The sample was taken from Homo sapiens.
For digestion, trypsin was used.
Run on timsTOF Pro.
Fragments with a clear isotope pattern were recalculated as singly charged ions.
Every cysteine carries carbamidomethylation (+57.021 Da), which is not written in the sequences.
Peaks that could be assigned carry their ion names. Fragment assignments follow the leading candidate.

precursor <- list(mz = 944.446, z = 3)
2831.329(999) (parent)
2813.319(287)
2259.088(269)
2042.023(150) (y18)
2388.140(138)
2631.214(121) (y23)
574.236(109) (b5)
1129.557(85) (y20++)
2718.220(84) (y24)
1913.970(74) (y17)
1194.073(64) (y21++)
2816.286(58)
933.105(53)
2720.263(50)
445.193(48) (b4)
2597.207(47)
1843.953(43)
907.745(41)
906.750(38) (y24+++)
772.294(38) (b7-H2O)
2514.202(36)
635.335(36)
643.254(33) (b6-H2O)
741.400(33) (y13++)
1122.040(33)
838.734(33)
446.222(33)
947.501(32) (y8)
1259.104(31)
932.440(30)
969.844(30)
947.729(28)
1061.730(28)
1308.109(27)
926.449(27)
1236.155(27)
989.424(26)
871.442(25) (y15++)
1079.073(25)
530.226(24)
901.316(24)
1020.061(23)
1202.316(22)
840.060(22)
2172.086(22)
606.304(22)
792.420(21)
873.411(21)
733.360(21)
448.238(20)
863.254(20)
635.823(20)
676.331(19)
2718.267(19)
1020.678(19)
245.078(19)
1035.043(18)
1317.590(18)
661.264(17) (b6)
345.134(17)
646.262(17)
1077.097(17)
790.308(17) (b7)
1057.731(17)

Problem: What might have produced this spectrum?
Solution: ISDEESEQATEMLVHNAQNLMQSVK (very strong, 99%)